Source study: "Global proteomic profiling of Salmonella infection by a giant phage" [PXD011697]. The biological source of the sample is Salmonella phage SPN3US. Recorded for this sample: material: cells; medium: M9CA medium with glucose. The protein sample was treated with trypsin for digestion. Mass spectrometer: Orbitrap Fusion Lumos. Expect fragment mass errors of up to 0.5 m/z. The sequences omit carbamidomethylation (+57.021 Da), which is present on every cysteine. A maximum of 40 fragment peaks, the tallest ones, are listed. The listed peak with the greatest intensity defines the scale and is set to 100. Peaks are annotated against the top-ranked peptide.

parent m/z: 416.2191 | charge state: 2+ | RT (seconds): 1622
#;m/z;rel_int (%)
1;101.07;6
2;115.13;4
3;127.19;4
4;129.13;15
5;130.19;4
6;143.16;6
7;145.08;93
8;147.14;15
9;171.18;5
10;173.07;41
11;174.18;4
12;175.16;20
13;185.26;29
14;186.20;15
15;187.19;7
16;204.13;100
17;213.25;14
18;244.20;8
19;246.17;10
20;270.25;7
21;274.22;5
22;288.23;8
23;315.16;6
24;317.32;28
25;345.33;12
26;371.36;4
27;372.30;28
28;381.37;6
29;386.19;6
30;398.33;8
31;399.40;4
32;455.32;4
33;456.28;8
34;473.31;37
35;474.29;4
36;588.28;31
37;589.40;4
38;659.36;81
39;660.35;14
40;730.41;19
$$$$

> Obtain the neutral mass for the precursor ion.
830.424 Da, i.e. (m/z − 1.00728) × 2.

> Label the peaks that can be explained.
a2 (145.08) | y6 (659.36) | b2 (173.07) | y4 (473.31) | y5 (588.28) | y1 (175.16) | y7 (730.41) | y6+i (660.35) | y3 (345.33) | b3 (244.20) | y4-NH3 (456.28) | y2 (274.22) | y5+i (589.40) | y4-H2O (455.32) | y4+i (474.29)

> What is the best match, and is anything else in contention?
* TAADQAVR: 99%

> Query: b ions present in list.
b2 and b3.

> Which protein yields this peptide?
Uncharacterized protein (SPN3US_0053, G5DEE6), residues 382 to 389.